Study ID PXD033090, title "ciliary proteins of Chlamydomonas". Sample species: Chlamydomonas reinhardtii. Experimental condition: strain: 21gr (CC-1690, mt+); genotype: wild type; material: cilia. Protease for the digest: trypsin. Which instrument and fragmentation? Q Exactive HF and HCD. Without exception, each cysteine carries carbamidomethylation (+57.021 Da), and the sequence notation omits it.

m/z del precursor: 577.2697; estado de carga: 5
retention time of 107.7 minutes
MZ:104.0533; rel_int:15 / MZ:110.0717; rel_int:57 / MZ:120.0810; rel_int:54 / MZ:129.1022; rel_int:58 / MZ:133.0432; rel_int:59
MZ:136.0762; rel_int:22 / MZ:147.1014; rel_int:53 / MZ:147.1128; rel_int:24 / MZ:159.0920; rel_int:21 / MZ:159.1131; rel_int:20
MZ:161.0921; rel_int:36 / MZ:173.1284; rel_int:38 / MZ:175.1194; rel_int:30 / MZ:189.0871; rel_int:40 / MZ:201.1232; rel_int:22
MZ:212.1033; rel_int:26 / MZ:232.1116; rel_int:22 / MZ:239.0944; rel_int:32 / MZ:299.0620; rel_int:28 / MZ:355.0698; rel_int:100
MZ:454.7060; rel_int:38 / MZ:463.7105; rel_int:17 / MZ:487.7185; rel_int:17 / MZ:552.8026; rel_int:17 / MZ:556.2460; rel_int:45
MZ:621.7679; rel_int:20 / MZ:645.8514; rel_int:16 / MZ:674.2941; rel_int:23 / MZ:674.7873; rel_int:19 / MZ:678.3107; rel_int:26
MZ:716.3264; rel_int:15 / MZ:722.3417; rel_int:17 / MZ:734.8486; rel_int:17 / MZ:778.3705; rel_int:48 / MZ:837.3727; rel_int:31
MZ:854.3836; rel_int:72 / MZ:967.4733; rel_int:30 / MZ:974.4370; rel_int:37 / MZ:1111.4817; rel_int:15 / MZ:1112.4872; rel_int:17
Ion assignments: 133.0432 = a1; 110.0717 = immonium H; 120.0810 = immonium F; 778.3705 = y13++; 556.2460 = y9++; 454.7060 = b10-H2O++; 173.1284 = SL-CO internal; 974.4370 = y8; 837.3727 = y7; 175.1194 = y1; 678.3107 = y11++; 232.1116 = a2; 201.1232 = SL internal; 621.7679 = y10++; 722.3417 = y6; 487.7185 = y8++; 463.7105 = b10++; 734.8486 = y12++; 1112.4872 = y9 iso1; 1111.4817 = y9; 104.0533 = immonium M
First choice: CVGHSLGGGTAGCLSILMHHDEEFAAR, probability 90%
Modified residues: only the fixed ones
Chemical formula: C120H188N38O39S3
Theoretical neutral mass: 2881.3058 Da
Precursor mass error: +2.2 ppm
Explained intensity: 50%
Bonds covered: 10 of 26
Order not shown by the fragments: C1-T10, A11-L14, E22-A26